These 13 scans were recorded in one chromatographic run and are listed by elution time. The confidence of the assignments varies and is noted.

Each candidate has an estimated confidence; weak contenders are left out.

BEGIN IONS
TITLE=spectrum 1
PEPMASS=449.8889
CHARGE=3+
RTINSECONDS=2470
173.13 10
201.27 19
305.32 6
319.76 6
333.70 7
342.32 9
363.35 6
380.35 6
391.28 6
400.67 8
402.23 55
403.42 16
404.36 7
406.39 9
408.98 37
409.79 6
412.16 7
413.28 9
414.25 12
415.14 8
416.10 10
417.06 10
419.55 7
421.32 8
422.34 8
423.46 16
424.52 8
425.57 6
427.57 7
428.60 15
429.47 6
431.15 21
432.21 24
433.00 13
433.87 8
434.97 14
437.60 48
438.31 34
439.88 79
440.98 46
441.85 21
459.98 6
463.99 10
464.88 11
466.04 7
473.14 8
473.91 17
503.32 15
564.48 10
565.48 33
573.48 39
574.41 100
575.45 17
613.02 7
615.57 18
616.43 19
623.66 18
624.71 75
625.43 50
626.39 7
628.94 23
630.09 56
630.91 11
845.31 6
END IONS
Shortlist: no peptide assigned

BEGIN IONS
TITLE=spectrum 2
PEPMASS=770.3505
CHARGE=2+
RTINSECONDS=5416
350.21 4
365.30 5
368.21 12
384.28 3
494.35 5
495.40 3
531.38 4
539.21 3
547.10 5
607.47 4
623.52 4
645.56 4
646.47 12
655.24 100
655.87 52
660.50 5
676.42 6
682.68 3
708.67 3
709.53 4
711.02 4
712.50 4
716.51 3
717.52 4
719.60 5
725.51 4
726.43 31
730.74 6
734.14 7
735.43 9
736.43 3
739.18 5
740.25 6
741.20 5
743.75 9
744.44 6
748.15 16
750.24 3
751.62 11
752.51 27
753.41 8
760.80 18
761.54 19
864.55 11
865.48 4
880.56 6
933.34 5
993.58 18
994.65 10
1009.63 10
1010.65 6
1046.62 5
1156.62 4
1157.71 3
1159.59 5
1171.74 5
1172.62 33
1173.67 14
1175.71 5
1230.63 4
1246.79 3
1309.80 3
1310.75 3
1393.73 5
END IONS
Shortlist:
1. TEH[Oxidation]YEEQIEAFK (confidence 0.40)
Assigned peaks: 365.30 = y3, 368.21 = y6++, 384.28 = b3, 494.35 = y4, 547.10 = b4, 607.47 = y5, 646.47 = y10-H2O++, 655.24 = y10++, 676.42 = b5, 717.52 = y6-H2O, 735.43 = y6, 736.43 = y6 isotope, 761.54 = prec-H2O++, 864.55 = y7, 865.48 = y7 isotope, 933.34 = b7, 993.58 = y8, 994.65 = y8 isotope, 1046.62 = b8, 1156.62 = y9, 1157.71 = y9 isotope, 1175.71 = b9, 1246.79 = b10, 1309.80 = y10, 1310.75 = y10 isotope, 1393.73 = b11

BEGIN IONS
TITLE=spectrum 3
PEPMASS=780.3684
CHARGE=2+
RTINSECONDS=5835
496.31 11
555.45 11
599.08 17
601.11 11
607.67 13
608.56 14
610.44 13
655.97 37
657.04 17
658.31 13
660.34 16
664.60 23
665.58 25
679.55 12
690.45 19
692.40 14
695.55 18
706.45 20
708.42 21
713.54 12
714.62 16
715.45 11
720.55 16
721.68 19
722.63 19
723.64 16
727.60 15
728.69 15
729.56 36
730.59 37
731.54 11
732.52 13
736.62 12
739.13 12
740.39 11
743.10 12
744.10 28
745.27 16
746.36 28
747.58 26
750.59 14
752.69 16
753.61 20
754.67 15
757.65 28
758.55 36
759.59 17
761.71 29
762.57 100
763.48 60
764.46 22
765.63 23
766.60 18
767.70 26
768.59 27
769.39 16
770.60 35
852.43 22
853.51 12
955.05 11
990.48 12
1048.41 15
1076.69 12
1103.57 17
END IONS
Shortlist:
1. DDILNGSHP[Oxidation]VSFDK (confidence 0.30)
Assigned peaks: 496.31 = y4, 708.42 = y6, 852.43 = b8, 853.51 = b8 isotope, 1103.57 = y10

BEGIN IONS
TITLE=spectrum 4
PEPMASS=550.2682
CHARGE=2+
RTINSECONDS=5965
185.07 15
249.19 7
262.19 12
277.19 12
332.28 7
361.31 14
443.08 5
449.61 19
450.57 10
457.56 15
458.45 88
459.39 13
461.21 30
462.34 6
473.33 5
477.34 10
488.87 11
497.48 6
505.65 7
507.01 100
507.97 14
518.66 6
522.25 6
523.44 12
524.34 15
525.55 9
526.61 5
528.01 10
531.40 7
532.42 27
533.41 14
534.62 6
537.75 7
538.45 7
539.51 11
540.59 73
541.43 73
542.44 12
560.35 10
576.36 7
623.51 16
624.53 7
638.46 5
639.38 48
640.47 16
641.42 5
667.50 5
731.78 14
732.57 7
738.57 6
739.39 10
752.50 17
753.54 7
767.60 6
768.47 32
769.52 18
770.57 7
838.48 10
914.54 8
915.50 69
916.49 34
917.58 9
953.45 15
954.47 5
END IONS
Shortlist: no peptide assigned

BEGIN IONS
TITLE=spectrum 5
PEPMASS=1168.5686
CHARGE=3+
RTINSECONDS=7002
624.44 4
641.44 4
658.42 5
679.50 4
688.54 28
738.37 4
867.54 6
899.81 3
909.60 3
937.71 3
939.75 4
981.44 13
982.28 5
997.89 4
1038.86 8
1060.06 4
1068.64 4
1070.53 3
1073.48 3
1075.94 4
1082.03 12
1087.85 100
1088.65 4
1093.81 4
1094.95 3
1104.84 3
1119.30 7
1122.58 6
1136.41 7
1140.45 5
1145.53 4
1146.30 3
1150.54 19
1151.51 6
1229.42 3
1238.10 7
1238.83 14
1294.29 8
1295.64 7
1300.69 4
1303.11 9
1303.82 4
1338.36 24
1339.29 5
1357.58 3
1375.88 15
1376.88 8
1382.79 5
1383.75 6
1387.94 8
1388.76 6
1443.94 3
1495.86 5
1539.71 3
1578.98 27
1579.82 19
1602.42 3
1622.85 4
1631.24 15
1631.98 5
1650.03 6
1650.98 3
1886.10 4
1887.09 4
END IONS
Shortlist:
1. IEPSSSQVAEGQTLDLN[Deamidated]C[Carbamidomethyl]VVPGQSHAQVTWHK (confidence 0.50)
2. IEPSSSQVAEGQ[Deamidated]TLDLNC[Carbamidomethyl]VVPGQSHAQVTWHK (confidence 0.15)
3. IEPSSSQ[Deamidated]VAEGQTLDLNC[Carbamidomethyl]VVPGQSHAQVTWHK (confidence 0.05)
4. IEPSSSQVAEGQTLDLNC[Carbamidomethyl]VVPGQSHAQVTWHK at M+1 (confidence 0.05)
Assigned peaks for the leading candidate: 688.54 = y12++, 867.54 = y15++, 981.44 = y17++, 1082.03 = y30-H2O+++, 1087.85 = y30+++, 1238.83 = y22++, 1303.11 = y23++, 1338.36 = y24++, 1357.58 = y12-H2O, 1375.88 = y12, 1376.88 = y12 isotope, 1495.86 = y27++, 1631.24 = y30++

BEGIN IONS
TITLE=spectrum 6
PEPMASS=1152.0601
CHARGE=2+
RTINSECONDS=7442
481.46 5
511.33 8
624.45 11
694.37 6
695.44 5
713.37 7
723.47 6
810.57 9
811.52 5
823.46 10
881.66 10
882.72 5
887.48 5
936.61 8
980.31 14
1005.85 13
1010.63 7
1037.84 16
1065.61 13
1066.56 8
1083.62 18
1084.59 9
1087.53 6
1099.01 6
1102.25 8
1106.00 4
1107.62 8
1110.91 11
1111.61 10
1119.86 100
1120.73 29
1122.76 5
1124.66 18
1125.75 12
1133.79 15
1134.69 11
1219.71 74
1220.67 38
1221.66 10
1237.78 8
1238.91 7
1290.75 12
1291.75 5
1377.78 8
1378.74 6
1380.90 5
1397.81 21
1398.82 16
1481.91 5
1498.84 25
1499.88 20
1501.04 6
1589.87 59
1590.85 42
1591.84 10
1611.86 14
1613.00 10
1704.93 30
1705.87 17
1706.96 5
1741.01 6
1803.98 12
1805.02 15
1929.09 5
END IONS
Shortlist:
1. AQLSVVDPDSAPGEIEYEVQR at M+1 (confidence 0.90)
2. VEDM[Oxidation]AELTC[Carbamidomethyl]LNEASVLHNLK at M+1 (confidence 0.05)
Modified residues: none | Monoisotopic mass: 2301.1125 Da | From protein: Chondroitin sulfate proteoglycan 4 (CSPG4, Q6UVK1)
Assigned peaks for the leading candidate: 481.46 = b5-H2O, 694.37 = y5, 713.37 = b7, 810.57 = b8, 811.52 = b8 isotope, 823.46 = y6, 936.61 = y7, 1065.61 = y8, 1083.62 = b11, 1084.59 = b11 isotope, 1122.76 = y9, 1219.71 = y10, 1220.67 = y10 isotope, 1237.78 = b13, 1238.91 = b13 isotope, 1290.75 = y11, 1291.75 = y11 isotope, 1377.78 = y12, 1378.74 = y12 isotope, 1589.87 = y14, 1590.85 = y14 isotope, 1704.93 = y15, 1705.87 = y15 isotope, 1803.98 = y16, 1805.02 = y16 isotope

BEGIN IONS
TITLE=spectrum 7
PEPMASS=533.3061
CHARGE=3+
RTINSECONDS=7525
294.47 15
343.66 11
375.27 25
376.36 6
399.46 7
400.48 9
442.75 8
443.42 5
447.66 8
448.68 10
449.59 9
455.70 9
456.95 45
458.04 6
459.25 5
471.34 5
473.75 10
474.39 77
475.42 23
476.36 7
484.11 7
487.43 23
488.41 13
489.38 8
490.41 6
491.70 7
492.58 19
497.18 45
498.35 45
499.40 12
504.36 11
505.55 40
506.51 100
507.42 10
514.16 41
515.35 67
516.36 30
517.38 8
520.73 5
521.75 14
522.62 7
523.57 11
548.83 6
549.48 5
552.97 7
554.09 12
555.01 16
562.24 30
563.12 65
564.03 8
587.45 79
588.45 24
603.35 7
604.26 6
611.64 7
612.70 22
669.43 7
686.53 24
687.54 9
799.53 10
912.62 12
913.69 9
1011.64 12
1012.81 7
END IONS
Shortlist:
1. GLQH[Oxidation]LYALVLVNNK (confidence 0.65)
Assigned peaks: 294.47 = y5++, 375.27 = y3, 376.36 = y3 isotope, 400.48 = y7++ or b7++, 456.95 = b8++, 474.39 = y4, 475.42 = y4 isotope, 506.51 = b9++, 554.09 = b10-H2O++, 563.12 = b10++, 587.45 = y5, 588.45 = y5 isotope, 612.70 = b11++, 686.53 = y6, 687.54 = y6 isotope, 799.53 = b7 or y7, 912.62 = b8, 913.69 = b8 isotope, 1011.64 = b9, 1012.81 = b9 isotope

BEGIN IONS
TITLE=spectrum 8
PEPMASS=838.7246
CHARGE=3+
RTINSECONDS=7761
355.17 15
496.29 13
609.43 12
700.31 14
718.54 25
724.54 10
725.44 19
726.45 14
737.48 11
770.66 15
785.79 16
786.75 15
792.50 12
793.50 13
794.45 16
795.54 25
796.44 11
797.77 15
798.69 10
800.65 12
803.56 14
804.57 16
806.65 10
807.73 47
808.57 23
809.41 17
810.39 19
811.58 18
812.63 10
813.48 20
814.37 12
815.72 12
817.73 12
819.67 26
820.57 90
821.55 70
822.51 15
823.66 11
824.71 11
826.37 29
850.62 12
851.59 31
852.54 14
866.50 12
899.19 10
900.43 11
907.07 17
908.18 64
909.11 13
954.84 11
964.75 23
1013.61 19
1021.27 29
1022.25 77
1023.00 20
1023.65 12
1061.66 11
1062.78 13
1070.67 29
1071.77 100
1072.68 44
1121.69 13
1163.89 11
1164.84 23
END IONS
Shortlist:
1. ADSVVDLLSYNVQGSGETTYDH[Oxidation]K (confidence 0.30)
Assigned peaks: 355.17 = b4-H2O, 700.31 = b7, 803.56 = b16++, 807.73 = y14++, 813.48 = b8, 814.37 = b8 isotope, 851.59 = y15++, 900.43 = b9, 908.18 = y16++, 964.75 = y17++, 1022.25 = y18++, 1071.77 = y19++, 1164.84 = y21++

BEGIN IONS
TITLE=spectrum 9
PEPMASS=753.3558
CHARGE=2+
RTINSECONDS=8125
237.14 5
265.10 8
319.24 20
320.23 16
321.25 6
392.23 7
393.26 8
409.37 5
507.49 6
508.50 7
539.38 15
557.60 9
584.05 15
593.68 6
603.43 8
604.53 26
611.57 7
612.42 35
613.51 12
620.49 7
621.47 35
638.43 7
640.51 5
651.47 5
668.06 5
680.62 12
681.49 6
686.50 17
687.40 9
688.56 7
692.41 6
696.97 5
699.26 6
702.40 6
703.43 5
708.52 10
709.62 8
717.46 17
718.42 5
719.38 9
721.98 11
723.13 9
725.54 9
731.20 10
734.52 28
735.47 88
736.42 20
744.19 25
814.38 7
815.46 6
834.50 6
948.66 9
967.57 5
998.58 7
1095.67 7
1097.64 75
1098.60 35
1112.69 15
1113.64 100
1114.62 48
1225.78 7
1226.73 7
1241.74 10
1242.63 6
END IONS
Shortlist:
1. TYQPW[Oxidation]QFFASSK (confidence 0.60)
2. TYQP[Oxidation]WQFFASSK (confidence 0.15)
The peaks do not settle the modification site.
Assigned peaks for the leading candidate: 237.14 = a2, 265.10 = b2, 321.25 = y3, 392.23 = y4, 393.26 = b3, 539.38 = y5, 557.60 = y9++, 612.42 = y10-H2O++, 621.47 = y10++, 686.50 = y6, 687.40 = y6 isotope, 692.41 = b5, 814.38 = y7, 967.57 = b7, 998.58 = y8-H2O, 1095.67 = y9-H2O, 1097.64 = b8-NH3, 1098.60 = b8-NH3 isotope, 1113.64 = y9, 1241.74 = y10, 1242.63 = y10 isotope

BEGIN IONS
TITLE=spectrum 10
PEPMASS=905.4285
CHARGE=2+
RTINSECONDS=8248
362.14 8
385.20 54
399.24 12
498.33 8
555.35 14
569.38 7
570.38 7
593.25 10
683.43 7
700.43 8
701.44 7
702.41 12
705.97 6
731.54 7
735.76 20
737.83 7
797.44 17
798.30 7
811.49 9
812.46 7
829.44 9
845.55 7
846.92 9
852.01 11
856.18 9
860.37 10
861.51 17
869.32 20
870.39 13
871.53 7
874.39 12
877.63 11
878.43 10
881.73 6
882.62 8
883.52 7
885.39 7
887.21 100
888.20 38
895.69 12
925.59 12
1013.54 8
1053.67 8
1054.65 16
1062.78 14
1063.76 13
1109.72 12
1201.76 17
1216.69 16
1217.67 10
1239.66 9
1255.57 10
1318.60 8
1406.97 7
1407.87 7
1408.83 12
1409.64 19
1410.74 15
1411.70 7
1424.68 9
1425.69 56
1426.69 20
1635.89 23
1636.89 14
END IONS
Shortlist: no reliable match

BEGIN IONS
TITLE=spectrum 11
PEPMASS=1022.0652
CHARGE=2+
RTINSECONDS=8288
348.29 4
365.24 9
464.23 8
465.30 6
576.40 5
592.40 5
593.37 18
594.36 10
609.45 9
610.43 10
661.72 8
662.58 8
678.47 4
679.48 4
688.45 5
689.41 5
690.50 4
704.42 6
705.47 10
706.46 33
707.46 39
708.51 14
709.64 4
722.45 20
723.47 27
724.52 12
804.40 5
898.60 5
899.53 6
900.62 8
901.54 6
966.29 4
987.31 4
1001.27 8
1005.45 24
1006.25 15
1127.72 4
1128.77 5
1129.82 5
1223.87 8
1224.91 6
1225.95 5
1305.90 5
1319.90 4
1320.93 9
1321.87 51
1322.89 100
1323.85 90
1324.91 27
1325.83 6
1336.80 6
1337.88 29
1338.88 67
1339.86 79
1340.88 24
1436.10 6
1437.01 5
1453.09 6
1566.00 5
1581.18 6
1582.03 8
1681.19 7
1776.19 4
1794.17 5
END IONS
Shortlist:
1. NHLVEIPPNLP[Oxidation]SSLVELR (confidence 0.25)
2. NHLVEIP[Oxidation]PNLPSSLVELR (confidence 0.10)
The peaks do not settle the modification site.
Assigned peaks for the leading candidate: 348.29 = b3-NH3, 365.24 = b3, 464.23 = b4, 576.40 = b5-NH3, 593.37 = b5, 678.47 = a6, 688.45 = b6-H2O, 689.41 = b6-NH3, 706.46 = b6, 898.60 = y8-H2O, 899.53 = y8-NH3, 900.62 = b8, 1127.72 = b10, 1223.87 = b11-NH3 or y11-NH3, 1319.90 = y12-H2O, 1337.88 = y12

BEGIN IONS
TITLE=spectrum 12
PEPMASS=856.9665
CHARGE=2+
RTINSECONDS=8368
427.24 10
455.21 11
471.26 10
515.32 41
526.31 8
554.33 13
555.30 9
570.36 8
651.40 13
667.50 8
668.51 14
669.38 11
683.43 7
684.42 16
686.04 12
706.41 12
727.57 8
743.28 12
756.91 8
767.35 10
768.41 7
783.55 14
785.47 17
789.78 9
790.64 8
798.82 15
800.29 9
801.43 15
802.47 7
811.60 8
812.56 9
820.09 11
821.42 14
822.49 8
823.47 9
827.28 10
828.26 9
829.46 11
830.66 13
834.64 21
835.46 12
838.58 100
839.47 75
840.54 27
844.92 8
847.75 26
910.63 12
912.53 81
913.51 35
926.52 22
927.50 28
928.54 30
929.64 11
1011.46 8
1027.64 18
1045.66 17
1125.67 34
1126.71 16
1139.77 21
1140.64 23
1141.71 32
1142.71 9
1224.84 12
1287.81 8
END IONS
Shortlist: unassigned

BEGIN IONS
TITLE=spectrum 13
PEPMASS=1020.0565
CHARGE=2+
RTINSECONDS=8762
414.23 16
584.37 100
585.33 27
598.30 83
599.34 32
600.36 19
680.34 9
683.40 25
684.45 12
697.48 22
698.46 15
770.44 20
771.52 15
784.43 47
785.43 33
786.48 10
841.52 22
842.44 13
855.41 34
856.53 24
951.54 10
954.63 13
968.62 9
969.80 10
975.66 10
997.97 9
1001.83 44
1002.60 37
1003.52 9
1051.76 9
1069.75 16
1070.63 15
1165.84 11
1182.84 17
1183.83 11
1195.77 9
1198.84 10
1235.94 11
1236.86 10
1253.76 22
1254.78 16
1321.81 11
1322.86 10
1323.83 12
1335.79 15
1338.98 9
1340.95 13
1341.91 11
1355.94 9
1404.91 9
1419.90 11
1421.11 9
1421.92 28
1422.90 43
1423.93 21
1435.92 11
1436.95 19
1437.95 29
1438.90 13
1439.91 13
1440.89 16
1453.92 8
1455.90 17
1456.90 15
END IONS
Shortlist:
1. ITVAALDASNLLASVP[Oxidation]SPQR (confidence 0.15)
2. ITVAALDASNLLASVPSP[Oxidation]QR (confidence 0.15)
The peaks do not settle the modification site.
Assigned peaks for the leading candidate: 1051.76 = b11-H2O, 1069.75 = b11, 1182.84 = b12, 1183.83 = b12 isotope, 1253.76 = b13, 1254.78 = b13 isotope, 1323.83 = b14-NH3, 1340.95 = b14, 1341.91 = b14 isotope, 1355.94 = y13, 1421.92 = b15-H2O, 1422.90 = b15-NH3, 1423.93 = b15-NH3 isotope

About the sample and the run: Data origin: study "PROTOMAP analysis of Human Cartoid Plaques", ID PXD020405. Source species: Homo sapiens. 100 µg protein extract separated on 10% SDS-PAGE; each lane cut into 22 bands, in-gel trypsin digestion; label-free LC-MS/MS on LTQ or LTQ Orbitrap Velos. Conditions of this sample: material: carotid atherosclerotic plaque tissue; clinical group: carotid atherosclerosis; method: SDS-PAGE in-gel tryptic digest, label-free LC-MS/MS; fraction: gel band 1. Peptides were generated by digestion with trypsin. Spectra were acquired by CID fragmentation. Fragments were measured at unit resolution, so match them within 0.5 m/z.